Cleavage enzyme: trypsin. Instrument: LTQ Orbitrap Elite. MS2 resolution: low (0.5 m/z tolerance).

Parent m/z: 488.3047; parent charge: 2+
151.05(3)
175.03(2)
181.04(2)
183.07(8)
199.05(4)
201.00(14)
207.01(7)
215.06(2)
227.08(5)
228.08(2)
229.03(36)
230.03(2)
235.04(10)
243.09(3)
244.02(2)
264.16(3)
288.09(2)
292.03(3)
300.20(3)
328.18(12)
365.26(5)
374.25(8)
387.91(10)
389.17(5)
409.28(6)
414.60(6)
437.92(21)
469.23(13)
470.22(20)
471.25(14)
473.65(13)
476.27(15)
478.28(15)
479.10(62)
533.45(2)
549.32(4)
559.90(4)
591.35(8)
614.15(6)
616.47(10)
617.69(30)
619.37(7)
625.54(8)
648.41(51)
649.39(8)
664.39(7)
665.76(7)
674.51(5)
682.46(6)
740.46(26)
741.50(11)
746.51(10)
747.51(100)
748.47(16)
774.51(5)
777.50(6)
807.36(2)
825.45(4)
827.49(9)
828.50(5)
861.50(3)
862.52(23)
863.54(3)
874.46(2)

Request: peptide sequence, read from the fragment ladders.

Converting the precursor at m/z 488.3047 (2+) to neutral mass gives 974.595 Da.

Take water plus a proton (19.018) as the start and read the y series from the C-terminus:
y? 151.05: +132.03 = an unresolved gap
y? 264.16: +113.11 = L/I
y? 476.27: +212.11 = a gap, perhaps D + P, or L/I + V
y? 591.35: +115.08 = D
y? 648.41: +57.06 = G
y? 747.51: +99.10 = V
y? 862.52: +115.01 = D
Final y -> MH+: 113.08 = L/I

b fragments, read from the N-terminus, starting with one proton (1.007):
b2 229.03: +228.02 = a gap, perhaps D + L/I, or E + V, or M + P, or N + N
b3 328.18: +99.15 = V
b? 825.45: +497.27 = an unresolved gap
From the end of the b ladder to the whole peptide (MH+, less water): 132.14 = an unresolved gap

Together the steps give LDVGD[gap 212.11]L[gap 132.03], with each open stretch written as its mass. L is written for L/I.

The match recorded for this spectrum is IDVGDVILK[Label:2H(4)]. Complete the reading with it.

The gap of 212.11 is VI, calculated 212.152.
The gap of 132.03 is K[Label:2H(4)], calculated 132.120.
The peptide's calculated mass is 974.595 Da.

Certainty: 99%
What each peak is: y1 at 151.05, a2 at 201.00, b2 at 229.03, y2 at 264.16, a3 at 300.20, b3 at 328.18, y7(2+) at 374.25, y4 at 476.27, prec-H2O(2+) at 479.10, y5 at 591.35, y6 at 648.41, y6 M+1 at 649.39, y7 at 747.51, y7 M+1 at 748.47, b8-H2O at 807.36, b8 at 825.45, y8 at 862.52, y8 M+1 at 863.54